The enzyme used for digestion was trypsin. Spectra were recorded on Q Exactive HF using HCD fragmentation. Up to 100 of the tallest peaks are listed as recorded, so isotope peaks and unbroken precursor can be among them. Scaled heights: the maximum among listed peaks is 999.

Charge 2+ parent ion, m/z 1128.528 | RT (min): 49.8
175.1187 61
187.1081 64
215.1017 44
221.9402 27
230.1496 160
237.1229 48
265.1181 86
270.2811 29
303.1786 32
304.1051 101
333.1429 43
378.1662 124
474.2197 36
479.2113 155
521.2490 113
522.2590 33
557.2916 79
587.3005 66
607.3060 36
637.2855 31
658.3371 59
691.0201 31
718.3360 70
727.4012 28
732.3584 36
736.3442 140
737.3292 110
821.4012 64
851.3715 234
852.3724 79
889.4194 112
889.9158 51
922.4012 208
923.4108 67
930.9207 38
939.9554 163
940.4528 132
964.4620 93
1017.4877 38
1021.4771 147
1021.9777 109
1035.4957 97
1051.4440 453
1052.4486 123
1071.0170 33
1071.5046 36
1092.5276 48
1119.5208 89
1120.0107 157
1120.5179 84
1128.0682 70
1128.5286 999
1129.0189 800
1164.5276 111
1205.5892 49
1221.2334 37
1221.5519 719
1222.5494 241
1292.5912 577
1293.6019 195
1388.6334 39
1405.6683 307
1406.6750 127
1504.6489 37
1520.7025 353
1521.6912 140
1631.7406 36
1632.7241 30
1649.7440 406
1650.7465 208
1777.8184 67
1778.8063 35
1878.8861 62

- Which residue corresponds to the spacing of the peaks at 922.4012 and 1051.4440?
  The spacing comes out at 129.0428. That corresponds to glutamate (E), residue mass 129.0426.

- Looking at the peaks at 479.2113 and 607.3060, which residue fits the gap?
  Gap: 128.0947 | Match: lysine (K) | Residue mass: 128.0950

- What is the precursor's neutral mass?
  In daltons, 2255.041, from (m/z − 1.00728) × 2.

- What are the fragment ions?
  1128.53,prec++
1221.55,y11+
1292.59,y12+
1051.44,y9+
1649.74,y15+
1520.70,y14+
1405.67,b13+
1222.55,y11+ isotope
851.37,b7+
922.40,y8+
1650.75,y15+ isotope
1293.60,y12+ isotope
939.96,y17++
230.15,int TK
1120.01,prec-NH3++
479.21,b4+
1021.48,y18++
736.34,b6+
940.45,y17++ isotope
1406.68,b13+ isotope
378.17,b3+
1052.45,y9+ isotope
521.25,y4+
889.42,y16++
1164.53,y10+
737.33,y6+
1021.98,y18++ isotope
1035.50,b9+
964.46,b8+
1119.52,prec-H2O++
265.12,int YT
1120.52,prec-NH3++ isotope
852.37,b7+ isotope
718.34,b6-H2O+
923.41,y8+ isotope
1777.82,y16+
187.11,a2+
1878.89,y17+
175.12,y1+
889.92,y16++ isotope
1205.59,b11+
1092.53,b10+
237.12,int YT-CO
215.10,b2+
1017.49,b9-H2O+
607.31,b5+
474.22,int TKED
1631.74,y15-H2O+
522.26,int YTKE
1071.02,y19++
303.18,y2+
1632.72,y15-NH3+

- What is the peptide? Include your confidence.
  #1 DVYTKEDLAGIEANSESMQR - 99%